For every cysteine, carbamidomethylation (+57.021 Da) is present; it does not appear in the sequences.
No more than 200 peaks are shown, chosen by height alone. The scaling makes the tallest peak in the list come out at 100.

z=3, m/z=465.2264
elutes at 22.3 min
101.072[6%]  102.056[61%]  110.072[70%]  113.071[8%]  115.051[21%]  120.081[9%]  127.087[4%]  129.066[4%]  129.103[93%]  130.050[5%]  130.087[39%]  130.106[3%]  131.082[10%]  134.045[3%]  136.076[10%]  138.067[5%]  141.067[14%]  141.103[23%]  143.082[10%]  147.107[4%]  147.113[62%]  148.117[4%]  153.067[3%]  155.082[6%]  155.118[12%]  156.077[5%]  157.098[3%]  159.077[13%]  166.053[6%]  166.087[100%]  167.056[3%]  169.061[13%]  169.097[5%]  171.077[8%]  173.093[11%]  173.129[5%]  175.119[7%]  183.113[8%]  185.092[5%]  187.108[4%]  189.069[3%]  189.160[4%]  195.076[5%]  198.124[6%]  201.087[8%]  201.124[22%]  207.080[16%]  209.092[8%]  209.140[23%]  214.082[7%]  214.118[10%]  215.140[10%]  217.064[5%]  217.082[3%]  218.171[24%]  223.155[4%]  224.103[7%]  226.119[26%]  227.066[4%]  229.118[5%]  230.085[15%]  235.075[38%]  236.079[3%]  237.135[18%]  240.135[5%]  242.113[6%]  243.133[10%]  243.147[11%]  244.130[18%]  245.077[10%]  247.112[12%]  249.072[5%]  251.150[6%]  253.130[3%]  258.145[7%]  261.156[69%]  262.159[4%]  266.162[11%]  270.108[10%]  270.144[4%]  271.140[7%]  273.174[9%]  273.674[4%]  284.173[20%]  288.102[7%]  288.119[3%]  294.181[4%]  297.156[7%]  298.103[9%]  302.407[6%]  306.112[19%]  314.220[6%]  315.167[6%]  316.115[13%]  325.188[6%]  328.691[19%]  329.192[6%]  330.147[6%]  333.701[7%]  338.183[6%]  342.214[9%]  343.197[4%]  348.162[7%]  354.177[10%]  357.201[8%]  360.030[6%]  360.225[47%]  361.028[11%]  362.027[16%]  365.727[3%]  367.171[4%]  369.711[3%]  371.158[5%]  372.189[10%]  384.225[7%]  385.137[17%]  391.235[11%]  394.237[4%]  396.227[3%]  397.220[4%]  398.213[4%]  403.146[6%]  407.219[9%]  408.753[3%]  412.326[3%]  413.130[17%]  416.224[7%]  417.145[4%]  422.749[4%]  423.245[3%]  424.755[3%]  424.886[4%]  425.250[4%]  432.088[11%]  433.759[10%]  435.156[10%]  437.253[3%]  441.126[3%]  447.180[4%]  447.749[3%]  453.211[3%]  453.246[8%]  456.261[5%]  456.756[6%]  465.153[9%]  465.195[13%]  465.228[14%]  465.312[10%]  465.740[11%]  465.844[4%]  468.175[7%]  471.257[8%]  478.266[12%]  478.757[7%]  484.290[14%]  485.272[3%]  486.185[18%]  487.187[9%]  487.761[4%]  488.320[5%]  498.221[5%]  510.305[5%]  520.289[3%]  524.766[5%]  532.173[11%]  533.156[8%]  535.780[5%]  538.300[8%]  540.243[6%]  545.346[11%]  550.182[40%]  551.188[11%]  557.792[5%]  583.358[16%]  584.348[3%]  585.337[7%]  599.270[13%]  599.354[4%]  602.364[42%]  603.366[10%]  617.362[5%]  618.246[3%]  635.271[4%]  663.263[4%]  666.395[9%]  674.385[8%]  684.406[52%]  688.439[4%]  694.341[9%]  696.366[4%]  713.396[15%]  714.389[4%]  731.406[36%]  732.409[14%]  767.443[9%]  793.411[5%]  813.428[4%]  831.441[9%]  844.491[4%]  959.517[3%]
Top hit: M(+15.99)SAEDIEK(+114.04)VNK
Conf.: very strong
Modified residues: oxidation on M1 and a diglycine remnant of ubiquitin on K8; Calculated monoisotopic mass: 1392.6555 Da; Share of listed intensity explained: 40%; Bond coverage: 9 of 10; Neutral mass: 1392.657 Da; Order taken from the database: M1-S2
Annotation: 147.113 y1; 261.156 y2; 131.082 y2++; 360.225 y3; 602.364 y4; 731.406 y5; 844.491 y6; 422.749 y6++; 959.517 y7; 235.075 b2; 306.112 b3; 435.156 b4; 550.182 b5; 663.263 b6; 129.103 y1-H2O; 130.087 y1-NH3; 243.147 y2-H2O; 244.130 y2-NH3; 342.214 y3-H2O; 343.197 y3-NH3; 584.348 y4-H2O; 585.337 y4-NH3; 713.396 y5-H2O; 357.201 y5-H2O++; 471.257 y7-H2O++; 535.780 y8-H2O++; 171.077 b2-CH4SO; 217.064 b2-H2O; 242.113 b3-CH4SO; 288.102 b3-H2O; 371.158 b4-CH4SO; 417.145 b4-H2O; 486.185 b5-CH4SO; 532.173 b5-H2O; 599.270 b6-CH4SO; 207.080 a2; 635.271 a6; 465.228 prec+++; 270.108 int SAE-H2O; 288.119 int SAE; 298.103 int AED-H2O; 316.115 int AED; 403.146 int SAED; 456.261 int K(+114.04)VN; 485.272 int IEK(+114.04); 102.056 E immonium; 130.106 y1-H2O iso1; 148.117 y1 iso1; 236.079 b2 iso1; 262.159 y2 iso1; 487.187 b5-CH4SO iso1; 551.188 b5 iso1; 603.366 y4 iso1; 732.409 y5 iso1

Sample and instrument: Species sampled: Homo sapiens. Lysis in SDC buffer, reduction/alkylation, trypsin/LysC digestion; basic reversed-phase fractionation into 96 fractions concatenated into pools; K-ε-GG antibody diGly enrichment; nanoLC (50 cm C18) on Q Exactive HF-X, DDA Top12 HCD for library. Recorded for this sample: strain: U2OS; material: cells; treatment: MG132 (proteasome inhibitor); dose: 10 µM; time: 4 h; medium: DMEM with 10% fetal bovine serum; extract: diGly (K-ε-GG) antibody enrichment; fraction: pool P2. Digest: trypsin. MS/MS fragmentation: HCD.